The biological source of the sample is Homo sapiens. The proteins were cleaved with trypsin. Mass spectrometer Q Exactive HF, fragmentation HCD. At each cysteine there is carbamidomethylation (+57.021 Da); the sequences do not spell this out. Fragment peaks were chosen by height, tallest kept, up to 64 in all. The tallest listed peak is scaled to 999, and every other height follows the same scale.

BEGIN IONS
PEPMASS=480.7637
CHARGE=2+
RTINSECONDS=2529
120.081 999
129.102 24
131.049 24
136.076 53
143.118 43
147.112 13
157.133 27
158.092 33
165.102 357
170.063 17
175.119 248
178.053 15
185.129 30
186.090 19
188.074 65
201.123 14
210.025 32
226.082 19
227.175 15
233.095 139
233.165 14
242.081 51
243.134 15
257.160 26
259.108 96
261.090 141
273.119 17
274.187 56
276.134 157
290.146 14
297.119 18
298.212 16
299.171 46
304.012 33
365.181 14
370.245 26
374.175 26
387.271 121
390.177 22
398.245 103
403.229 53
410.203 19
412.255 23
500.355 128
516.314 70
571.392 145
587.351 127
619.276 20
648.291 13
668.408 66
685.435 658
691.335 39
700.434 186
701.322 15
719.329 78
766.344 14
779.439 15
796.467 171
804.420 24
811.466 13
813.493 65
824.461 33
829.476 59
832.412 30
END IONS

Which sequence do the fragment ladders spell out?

The 2+ precursor ion, m/z 480.7637, has neutral mass 959.513 Da.

Reading from the C-terminal end, the y series starts at water plus a proton (19.018):
y1 175.119: +156.101 = R
y2 290.146: +115.027 = D
y3 403.229: +113.083 = L/I
y4 516.314: +113.085 = L/I
y5 587.351: +71.037 = A
y6 700.434: +113.083 = L/I
y7 829.476: +129.042 = E
From the last y ion up to MH+: 131.04 = M

Series: b; read from: N-terminus; start: a proton (1.007):
b2 261.090: +260.083 = perhaps E + M (order unknown)
b3 374.175: +113.085 = L/I

Sequence matched: MELAILDR (theoretical mass 959.511 Da). The mass differences alone cannot distinguish L from I.

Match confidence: 0.99
What each peak is:
175.119 y1
290.146 y2
403.229 y3
516.314 y4
587.351 y5
700.434 y6
829.476 y7
261.090 b2
374.175 b3
158.092 y1-NH3
273.119 y2-NH3
811.466 y7-H2O
233.095 a2
298.212 int(LAI)
Apparently also in the isolation window: FQNALLVR/2 at m/z 480.79, with y2 274.187, b2 276.134, y3 387.271, b3 390.177, y4 500.355, y5 571.392, y6 685.435, y7 813.493